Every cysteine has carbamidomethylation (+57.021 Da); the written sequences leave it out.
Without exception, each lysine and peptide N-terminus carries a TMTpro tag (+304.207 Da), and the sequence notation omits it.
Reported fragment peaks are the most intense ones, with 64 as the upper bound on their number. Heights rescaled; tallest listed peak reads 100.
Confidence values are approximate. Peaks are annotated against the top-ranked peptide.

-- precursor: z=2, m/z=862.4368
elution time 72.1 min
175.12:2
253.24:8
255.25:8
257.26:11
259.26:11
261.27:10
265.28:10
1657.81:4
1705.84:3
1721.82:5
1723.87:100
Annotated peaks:
175.12  y(1) +R
1723.87  precursor
Rank 1: QQIANELNSSCR
Probability: 0.60
Other possibilities: n/a
Precursor neutral mass: 1722.859 Da

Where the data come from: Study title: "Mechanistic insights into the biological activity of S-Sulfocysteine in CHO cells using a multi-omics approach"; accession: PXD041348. The material is from Cricetulus griseus. Sample conditions: run type: fraction series; strain: CHO-K1 GS; material: cells; extract: tryptic peptides, high pH reversed-phase fraction; fraction: fraction 2. Digested with trypsin. Which instrument? timsTOF Pro.